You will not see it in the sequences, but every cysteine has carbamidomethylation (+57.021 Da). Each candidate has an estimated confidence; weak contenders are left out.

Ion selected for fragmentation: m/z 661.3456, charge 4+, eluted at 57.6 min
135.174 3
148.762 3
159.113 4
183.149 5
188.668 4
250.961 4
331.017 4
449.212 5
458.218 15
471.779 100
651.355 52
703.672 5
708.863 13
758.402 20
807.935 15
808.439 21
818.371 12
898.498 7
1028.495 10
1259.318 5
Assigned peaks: {"471.78": "y9²⁺", "651.36": "y12²⁺ +PFD", "708.86": "y13²⁺ +D", "758.40": "y14²⁺ +V", "807.94": "y15²⁺ +V", "818.37": "b7", "458.22": "b8²⁺ +P", "1028.50": "b9 +I", "449.21": "b8-H2O²⁺", "808.44": "y15²⁺+i"}
Match: CEIKGTEPIVVDPFDPRGSGSLLR (prob. 0.90)
Molecular formula: C115H188N32O37S
Error: -0.0 ppm
Matched intensity: 85%
Source protein: E3 ubiquitin-protein ligase CBL (CBL, P22681)
Residues: 421-444
Species: Homo sapiens
Observed mass: 2641.353 Da

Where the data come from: Derived from Homo sapiens. Conditions of this sample: strain: HAP1; material: cells; genotype: ADO knockout, transfected with JUNB-FLAG plasmid; health: chronic myelogenous leukemia derived cell line; treatment: non-targeting control siRNA; dose: 25 nM siRNA; medium: IMDM; extract: JUNB-FLAG immunoprecipitation (Flag-Trap), Arg-C digest. MS2 spectra: HCD, acquired on Orbitrap Eclipse.